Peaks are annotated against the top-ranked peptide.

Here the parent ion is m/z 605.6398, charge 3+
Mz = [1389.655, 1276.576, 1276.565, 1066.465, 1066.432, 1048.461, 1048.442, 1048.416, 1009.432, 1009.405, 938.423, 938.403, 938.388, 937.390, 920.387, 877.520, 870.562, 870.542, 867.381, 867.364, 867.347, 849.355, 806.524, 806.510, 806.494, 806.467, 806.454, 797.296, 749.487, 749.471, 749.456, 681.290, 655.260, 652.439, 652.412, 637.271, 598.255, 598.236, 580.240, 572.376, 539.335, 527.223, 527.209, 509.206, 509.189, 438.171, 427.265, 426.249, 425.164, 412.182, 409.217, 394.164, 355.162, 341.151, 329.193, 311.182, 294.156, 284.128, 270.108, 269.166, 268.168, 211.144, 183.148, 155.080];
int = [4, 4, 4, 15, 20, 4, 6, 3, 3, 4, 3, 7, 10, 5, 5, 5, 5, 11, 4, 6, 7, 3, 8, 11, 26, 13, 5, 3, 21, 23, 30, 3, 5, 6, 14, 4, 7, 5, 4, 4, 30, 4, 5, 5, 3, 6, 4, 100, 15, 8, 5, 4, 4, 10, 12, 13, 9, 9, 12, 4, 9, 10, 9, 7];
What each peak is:
* 155.08 = int(GP)
* 183.15 = int(PL-28)
* 211.14 = int(PL)
* 268.17 = int(GPL)
* 270.11 = int(GPD)
* 311.18 = y3-18
* 329.19 = y3
* 341.15 = b4
* 355.16 = int(PDAA)
* 409.22 = y4-17
* 412.18 = int(PDAAG)
* 426.25 = y4
* 509.21 = b6-18
* 527.21 = b6
* 539.34 = y5
* 580.24 = b7-18
* 598.26 = b7
* 652.41 = y6
* 655.26 = b8
* 749.47 = y7
* 806.49 = y8
* 867.35 = b10
* 877.52 = y9
* 920.39 = b11-18
* 938.39 = b11
* 1009.43 = b12
* 1048.44 = b13-18
* 1066.43 = b13
* 1276.58 = b15
* 1389.66 = b16
Call: DAGPDAAGPDAAGPLLPGRP, 99%
Modifications: none
Elemental formula: C78H123N23O27
Precursor error: +0.9 ppm
Bonds covered: 12 of 19
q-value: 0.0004
Protein's organism: Homo sapiens
Order taken from the database: D1-P4, D5-A6, P9-D10, G18-P20

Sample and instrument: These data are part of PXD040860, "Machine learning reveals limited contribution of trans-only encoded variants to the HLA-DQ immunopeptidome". organism=Homo sapiens. Sample conditions: run type: fraction series; strain: IHW09090; material: HLA-homozygous B lymphoblastoid cells; medium: RPMI with 15% fetal bovine serum and sodium pyruvate; extract: HLA-DQ-bound peptides (SPVL3 antibody affinity eluate); fraction: RP-HPLC fraction 20. The analysis was done without digesting the sample with a protease. Spectra were acquired on TripleTOF 5600.